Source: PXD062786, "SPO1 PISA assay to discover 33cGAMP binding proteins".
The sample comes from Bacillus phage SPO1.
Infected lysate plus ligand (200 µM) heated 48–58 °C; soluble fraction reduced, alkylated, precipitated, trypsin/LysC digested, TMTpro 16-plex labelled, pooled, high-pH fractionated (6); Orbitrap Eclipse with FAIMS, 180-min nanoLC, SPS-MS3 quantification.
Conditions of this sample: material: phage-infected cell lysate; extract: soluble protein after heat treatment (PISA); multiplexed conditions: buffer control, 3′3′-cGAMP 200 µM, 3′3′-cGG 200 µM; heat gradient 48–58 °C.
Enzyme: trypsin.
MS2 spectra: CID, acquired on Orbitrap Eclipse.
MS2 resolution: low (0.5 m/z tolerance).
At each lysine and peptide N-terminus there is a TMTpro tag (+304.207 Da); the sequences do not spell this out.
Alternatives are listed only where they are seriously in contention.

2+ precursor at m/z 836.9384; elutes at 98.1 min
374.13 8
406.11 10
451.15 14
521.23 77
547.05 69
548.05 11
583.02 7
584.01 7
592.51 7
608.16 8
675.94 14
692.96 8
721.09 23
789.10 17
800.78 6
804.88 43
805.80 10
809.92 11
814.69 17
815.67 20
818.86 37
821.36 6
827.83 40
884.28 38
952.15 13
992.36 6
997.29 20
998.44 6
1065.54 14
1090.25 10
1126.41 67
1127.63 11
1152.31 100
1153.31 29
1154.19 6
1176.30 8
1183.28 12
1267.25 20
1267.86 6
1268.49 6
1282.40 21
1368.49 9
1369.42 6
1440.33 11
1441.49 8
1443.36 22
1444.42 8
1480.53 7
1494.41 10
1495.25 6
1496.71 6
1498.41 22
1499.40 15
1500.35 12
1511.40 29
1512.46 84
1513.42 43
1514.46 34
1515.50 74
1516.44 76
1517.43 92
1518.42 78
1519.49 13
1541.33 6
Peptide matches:
1. TDSLYIEGVSER 99%
PTMs: only the fixed ones; Chemical formula: C66[13C]7H118N16[15N]2O26; Theoretical neutral mass: 1671.8640 Da; Share of listed intensity explained: 43%; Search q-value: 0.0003
Explained peaks: 406.11 = b1, 521.23 = b2, 547.05 = y5, 548.05 = y5 M+1, 608.16 = b3, 675.94 = y6, 692.96 = a4, 721.09 = b4, 789.10 = y7, 827.83 = precursor-H2O++, 884.28 = b5, 952.15 = y8, 997.29 = b6, 998.44 = b6 M+1, 1065.54 = y9, 1126.41 = b7, 1152.31 = y10, 1153.31 = y10 M+1, 1183.28 = b8, 1267.25 = y11, 1282.40 = b9, 1480.53 = b11-H2O, 1498.41 = b11, 1499.40 = b11 M+1